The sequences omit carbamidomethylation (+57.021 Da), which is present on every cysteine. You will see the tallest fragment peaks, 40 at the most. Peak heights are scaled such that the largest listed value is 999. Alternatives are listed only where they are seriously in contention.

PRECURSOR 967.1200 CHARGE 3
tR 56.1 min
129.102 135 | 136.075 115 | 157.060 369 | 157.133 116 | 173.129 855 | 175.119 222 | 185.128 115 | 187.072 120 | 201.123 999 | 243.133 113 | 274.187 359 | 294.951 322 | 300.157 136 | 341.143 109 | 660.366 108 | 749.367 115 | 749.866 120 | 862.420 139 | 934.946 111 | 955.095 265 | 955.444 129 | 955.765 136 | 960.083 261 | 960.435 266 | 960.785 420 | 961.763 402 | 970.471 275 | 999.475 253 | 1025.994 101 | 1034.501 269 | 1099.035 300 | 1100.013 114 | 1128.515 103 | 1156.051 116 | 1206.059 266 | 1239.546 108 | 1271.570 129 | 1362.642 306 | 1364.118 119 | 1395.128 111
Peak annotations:
m/z 960.79: parent-H2O³⁺
m/z 274.19: y2
m/z 1362.64: b23²⁺
m/z 1099.04: y18²⁺
m/z 970.47: y16²⁺
m/z 1034.50: y17²⁺
m/z 999.48: y8
m/z 175.12: y1
m/z 862.42: y7
m/z 300.16: b3
m/z 187.07: b2
m/z 749.87: y12²⁺ iso1
m/z 749.37: y12²⁺
m/z 934.95: y15²⁺
m/z 660.37: y5
m/z 1239.55: y10-NH3
m/z 1128.52: y9
m/z 1025.99: y17-NH3²⁺
Sequence: DALECLEQAEEIIQQEHSDKEEVR selected as M+1 90%
Modified residues: only the fixed ones
Explained intensity: 39%
Bond coverage: 13 of 23
Source protein: Interferon-induced protein with tetratricopeptide repeats 5 (IFIT5, Q13325)
Residues: 69-92
Taxon: Homo sapiens
Measured neutral mass: 2898.338 Da (M+1 peak)
Order taken from the database: D1-A2, E4-L6, E10-I12, I13-Q15, S18-D19, K20-E22

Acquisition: In terms of species, the sample is from Homo sapiens. Proteolysis was carried out with trypsin. How were the ions fragmented? By HCD.